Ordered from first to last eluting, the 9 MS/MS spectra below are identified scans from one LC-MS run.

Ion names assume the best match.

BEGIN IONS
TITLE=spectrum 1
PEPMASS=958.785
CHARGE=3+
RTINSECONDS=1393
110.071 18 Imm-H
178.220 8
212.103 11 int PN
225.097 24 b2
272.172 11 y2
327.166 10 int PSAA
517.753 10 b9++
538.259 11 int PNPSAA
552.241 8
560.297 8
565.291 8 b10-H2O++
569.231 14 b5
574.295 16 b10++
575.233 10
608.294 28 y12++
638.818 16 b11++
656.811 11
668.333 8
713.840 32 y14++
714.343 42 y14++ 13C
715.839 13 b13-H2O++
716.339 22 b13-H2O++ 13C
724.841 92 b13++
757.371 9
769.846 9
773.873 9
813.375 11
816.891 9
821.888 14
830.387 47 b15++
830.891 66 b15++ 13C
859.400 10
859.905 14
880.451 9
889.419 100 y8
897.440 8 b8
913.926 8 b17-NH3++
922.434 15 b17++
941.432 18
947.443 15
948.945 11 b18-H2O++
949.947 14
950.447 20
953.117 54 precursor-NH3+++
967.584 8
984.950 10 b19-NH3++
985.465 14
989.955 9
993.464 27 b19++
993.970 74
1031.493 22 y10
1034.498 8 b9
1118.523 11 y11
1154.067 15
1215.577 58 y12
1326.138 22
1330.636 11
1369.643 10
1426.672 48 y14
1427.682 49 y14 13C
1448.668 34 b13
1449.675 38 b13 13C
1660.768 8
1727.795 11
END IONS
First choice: HSTQDKSLHLEGDPNPSAAPTSTC(+57.02)APR [90%]
Order taken from the database: H1-S2, T3-D5, K6-L8, G12-D13, P14-N15, P20-A25, P26-R27

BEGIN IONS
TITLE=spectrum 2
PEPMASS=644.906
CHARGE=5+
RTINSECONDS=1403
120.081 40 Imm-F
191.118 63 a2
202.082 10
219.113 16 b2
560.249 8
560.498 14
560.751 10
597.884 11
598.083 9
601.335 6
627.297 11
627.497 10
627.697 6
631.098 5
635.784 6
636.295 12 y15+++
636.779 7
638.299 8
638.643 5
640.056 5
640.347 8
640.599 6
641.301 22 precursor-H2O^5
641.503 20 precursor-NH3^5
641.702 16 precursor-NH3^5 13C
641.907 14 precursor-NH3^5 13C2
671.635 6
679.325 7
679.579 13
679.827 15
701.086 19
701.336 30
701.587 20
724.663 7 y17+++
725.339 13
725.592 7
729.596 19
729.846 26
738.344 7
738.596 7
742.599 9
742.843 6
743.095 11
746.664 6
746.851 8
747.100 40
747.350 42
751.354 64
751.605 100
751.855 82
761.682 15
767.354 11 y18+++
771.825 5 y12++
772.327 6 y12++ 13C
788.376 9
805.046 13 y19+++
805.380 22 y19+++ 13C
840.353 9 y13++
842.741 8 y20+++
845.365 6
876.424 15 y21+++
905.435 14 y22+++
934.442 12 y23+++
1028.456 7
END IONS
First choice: AFSNSSTLIQHQKVHTGQRPYEC(+57.02)SEC(+57.02)R [90%]
Order taken from the database: A1-F2, S3-N4, H11-Q12, K13-V14, T16-R27

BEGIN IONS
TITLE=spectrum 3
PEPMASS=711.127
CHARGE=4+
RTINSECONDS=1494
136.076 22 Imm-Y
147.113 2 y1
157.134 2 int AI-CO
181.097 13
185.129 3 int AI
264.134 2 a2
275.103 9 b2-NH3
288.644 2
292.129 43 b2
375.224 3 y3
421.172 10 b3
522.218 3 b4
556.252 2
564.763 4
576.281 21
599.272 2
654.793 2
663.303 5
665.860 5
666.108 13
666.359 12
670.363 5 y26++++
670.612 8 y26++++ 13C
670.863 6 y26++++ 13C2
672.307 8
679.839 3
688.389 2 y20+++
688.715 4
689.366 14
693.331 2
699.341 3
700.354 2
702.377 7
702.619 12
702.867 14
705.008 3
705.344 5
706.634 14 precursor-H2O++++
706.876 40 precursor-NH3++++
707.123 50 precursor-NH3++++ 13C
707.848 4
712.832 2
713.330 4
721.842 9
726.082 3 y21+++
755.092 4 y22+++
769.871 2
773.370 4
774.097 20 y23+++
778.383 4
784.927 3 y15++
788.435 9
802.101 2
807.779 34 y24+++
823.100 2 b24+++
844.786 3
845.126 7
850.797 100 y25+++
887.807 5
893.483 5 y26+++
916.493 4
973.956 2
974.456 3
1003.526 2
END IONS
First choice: YQETGSIRPGAIGGSKPRQVATPDVEK [90%]
Order taken from the database: R8-I12, G13-D24, V25-E26

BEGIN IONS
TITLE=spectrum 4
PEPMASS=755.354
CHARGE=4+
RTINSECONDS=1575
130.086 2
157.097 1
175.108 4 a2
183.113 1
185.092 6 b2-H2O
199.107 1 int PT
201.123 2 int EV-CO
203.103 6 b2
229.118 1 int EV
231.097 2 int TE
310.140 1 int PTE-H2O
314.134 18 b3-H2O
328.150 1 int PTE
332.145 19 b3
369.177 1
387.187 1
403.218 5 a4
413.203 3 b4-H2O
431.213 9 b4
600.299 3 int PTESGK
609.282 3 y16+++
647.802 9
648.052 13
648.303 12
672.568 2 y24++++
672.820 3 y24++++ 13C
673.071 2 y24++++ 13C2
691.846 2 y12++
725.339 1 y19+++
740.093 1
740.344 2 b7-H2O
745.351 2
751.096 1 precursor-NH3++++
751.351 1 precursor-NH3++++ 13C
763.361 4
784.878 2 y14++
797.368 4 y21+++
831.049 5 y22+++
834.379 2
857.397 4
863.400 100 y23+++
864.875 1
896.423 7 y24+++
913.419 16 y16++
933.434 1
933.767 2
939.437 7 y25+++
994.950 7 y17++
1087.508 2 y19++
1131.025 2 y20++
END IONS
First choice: TTEVPTESGKYPC(+57.02)GESC(+57.02)PRPPETPVSR [90%]
Order taken from the database: G9-K10, P12-C13, G14-E15, S16-R27

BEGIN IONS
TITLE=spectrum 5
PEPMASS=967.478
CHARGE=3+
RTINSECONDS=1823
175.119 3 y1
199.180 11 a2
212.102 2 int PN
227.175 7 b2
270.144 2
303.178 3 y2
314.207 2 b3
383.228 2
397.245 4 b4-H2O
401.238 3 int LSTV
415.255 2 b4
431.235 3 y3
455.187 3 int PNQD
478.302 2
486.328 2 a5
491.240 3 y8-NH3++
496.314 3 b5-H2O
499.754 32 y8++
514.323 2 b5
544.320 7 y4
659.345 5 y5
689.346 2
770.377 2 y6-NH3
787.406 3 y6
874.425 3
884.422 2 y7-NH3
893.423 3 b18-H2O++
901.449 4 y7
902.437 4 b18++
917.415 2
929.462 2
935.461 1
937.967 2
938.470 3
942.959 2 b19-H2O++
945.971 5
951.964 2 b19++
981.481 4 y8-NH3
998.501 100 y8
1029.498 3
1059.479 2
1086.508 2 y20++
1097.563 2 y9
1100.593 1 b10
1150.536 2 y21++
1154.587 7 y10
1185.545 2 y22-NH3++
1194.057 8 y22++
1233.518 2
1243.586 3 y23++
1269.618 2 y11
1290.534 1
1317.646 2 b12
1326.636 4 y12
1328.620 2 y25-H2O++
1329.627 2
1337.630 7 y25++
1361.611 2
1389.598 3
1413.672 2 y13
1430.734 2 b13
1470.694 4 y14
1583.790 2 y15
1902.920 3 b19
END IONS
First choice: LLSTVSQDKQGC(+57.02)LGSGDGVPNQDLQQR [99%]
Order taken from the database: D8-Q10, G11-C12

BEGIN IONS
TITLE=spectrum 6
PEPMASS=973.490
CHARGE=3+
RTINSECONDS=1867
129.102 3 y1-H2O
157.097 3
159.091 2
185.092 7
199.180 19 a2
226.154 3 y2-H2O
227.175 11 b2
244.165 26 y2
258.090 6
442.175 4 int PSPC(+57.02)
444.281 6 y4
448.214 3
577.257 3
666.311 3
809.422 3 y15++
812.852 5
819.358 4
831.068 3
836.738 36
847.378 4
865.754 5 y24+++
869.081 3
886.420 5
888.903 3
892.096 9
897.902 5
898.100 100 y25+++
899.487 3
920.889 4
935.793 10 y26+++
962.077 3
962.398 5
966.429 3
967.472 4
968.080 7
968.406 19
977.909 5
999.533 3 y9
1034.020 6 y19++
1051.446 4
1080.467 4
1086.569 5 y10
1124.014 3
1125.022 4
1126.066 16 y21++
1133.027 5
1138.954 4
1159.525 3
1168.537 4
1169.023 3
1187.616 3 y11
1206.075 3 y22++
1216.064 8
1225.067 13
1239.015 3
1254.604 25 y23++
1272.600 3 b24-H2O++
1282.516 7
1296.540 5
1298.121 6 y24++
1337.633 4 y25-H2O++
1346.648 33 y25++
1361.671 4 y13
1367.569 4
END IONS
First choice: ILPSPC(+57.02)PSPHSQKQSSTSTPLEDSIPK [99%]
Order taken from the database: P7-S8, P9-Q12, K13-Q14, T19-D23, S24-I25, P26-K27

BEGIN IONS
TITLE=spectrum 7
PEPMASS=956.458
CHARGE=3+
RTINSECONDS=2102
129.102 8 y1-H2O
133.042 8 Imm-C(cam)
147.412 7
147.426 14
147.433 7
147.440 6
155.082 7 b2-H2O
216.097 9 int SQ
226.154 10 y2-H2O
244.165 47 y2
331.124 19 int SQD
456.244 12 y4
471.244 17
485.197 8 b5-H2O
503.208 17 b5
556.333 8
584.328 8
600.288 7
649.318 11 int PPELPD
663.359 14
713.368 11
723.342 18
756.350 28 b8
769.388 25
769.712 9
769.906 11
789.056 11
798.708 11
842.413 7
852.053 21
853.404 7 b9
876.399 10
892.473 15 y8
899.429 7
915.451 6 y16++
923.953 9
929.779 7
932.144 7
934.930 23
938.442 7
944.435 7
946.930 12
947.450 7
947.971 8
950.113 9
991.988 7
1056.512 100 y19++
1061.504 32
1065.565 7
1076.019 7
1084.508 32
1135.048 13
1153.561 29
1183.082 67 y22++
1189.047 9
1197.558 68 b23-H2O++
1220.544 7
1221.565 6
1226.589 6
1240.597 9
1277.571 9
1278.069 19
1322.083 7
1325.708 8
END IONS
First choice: ATSQDPGVPNATTGRQC(+57.02)SFPPELPDPK [90%]
Order taken from the database: A1-D5, P6-V8, N10-A11, T12-F19, P20-L23, P24-D25, P26-K27

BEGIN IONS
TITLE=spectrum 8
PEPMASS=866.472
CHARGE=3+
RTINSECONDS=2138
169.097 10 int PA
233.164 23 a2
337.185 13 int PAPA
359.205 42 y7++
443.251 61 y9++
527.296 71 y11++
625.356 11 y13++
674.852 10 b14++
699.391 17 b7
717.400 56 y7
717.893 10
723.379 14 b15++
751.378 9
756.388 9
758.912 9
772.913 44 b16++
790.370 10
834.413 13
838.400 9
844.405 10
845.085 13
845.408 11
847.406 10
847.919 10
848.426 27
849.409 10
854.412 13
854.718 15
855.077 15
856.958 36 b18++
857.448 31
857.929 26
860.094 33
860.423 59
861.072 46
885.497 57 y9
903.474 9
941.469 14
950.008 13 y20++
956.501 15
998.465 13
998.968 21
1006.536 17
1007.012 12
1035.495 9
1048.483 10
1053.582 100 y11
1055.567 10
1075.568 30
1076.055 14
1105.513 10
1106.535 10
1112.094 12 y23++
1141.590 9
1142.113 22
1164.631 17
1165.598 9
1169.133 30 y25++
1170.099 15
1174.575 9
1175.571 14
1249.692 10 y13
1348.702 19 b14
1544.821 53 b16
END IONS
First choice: FLGGPARPPSPSPSPVPAPAPPPGPPR [90%]
Order taken from the database: F1-L2, P5-R7, P8-S14, P17-A18, P19-A20, P21-R27

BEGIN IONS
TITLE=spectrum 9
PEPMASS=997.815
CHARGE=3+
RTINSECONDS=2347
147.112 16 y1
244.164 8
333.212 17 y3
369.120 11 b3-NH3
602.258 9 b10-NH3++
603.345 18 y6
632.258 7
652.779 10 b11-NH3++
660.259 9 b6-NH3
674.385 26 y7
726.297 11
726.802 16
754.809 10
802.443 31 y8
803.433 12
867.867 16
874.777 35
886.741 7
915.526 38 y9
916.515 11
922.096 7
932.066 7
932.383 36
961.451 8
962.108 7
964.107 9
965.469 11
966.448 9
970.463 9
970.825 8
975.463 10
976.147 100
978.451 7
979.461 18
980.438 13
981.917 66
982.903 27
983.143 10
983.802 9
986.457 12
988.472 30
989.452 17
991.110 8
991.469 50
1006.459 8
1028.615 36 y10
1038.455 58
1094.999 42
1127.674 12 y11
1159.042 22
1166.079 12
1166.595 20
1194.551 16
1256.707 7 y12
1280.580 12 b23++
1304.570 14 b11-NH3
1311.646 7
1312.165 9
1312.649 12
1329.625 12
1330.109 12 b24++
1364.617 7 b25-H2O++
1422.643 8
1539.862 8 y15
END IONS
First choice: C(+57.02)PQPGHC(+57.02)QRVTMGPEEVLIQAGNVSVK [90%]
Order taken from the database: C1-M12, G13-E15, G22-N23, S25-V26

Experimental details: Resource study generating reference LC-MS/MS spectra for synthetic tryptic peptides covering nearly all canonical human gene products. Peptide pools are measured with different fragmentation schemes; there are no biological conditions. Sample conditions: run type: standard. Fragmentation technique: HCD. These are synthetic peptides, not a digest.